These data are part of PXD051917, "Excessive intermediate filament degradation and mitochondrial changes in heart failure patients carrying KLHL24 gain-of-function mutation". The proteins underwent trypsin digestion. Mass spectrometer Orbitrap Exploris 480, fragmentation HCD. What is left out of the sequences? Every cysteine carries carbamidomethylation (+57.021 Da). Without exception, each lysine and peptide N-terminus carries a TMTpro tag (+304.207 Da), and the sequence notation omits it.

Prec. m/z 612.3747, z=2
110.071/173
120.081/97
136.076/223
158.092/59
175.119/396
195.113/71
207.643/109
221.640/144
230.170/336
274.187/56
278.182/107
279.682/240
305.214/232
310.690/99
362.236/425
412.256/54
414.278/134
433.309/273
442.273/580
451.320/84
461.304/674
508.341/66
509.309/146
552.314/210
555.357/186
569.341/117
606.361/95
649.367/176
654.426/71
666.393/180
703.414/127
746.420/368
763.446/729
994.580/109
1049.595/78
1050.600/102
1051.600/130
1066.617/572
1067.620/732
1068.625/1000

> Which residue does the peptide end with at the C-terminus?
Arginine, written R.

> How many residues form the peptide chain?
Length: 9 residues.

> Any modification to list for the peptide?
Negative.

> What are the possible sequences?
- GVPPPPTVR - 99%

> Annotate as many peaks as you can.
175.119 -> y1 | 274.187 -> y2 | 569.341 -> y5 | 666.393 -> y6 | 763.446 -> y7 | 362.236 -> b1 | 461.304 -> b2 | 158.092 -> y1-NH3 | 552.314 -> y5-NH3 | 649.367 -> y6-NH3 | 746.420 -> y7-NH3 | 433.309 -> a2 | 305.214 -> whole tag